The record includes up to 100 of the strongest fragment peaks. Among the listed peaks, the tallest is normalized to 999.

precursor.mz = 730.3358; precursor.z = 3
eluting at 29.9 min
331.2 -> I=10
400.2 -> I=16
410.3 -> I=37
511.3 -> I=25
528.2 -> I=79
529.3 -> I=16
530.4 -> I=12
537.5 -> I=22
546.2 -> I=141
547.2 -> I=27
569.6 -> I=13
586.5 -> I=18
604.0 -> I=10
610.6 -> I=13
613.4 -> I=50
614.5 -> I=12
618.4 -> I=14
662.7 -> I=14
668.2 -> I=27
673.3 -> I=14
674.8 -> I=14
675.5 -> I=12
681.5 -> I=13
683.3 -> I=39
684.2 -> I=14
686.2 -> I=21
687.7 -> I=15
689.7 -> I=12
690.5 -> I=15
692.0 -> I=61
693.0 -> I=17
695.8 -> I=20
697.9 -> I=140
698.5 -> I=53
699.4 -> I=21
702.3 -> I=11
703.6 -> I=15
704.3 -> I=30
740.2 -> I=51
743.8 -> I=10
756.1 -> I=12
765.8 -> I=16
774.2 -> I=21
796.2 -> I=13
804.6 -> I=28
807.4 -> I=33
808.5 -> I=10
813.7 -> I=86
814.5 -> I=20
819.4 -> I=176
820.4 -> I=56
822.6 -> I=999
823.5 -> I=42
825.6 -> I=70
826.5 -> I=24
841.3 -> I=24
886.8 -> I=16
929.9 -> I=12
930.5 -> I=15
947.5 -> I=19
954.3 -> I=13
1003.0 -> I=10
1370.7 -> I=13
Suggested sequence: NDTSQPPTLNSSQPANSTDSK
ID confidence: confident
Other possibilities: none
Modified residues: none
Molecular formula: C87H141N27O39
Theoretical neutral mass: 2187.9880 Da
Matched intensity: 61%
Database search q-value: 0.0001
Protein match: SH3 and multiple ankyrin repeat domains protein 2 (Shank2, Q80Z38)
Protein positions: 1068-1088
Neutral mass: 2187.986 Da
Explained peaks: y5 (537.5), y8 (819.4), y8²⁺ (410.3), y15²⁺ (774.2), y16²⁺ (822.6), b5 (546.2), b7 (740.2), b8 (841.3), y7-H2O (704.3), b5-H2O (528.2), y16-H2O²⁺ or y16-NH3²⁺ (813.7), b5-H2O iso1 (529.3), b5 iso1 (547.2), y8 iso1 (820.4)

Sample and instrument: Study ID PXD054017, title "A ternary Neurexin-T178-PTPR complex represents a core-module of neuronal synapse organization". The study covers Mus musculus and Rattus norvegicus. The sample: material: brain membrane fraction; genotype: NRX3 knockout; treatment: affinity purification with anti-NRX3; method: Orbitrap Elite, CID top10. The peptides result from digestion with trypsin. Tandem mass spectra were obtained by CID. The fragment scans are low resolution (about ±0.5 m/z).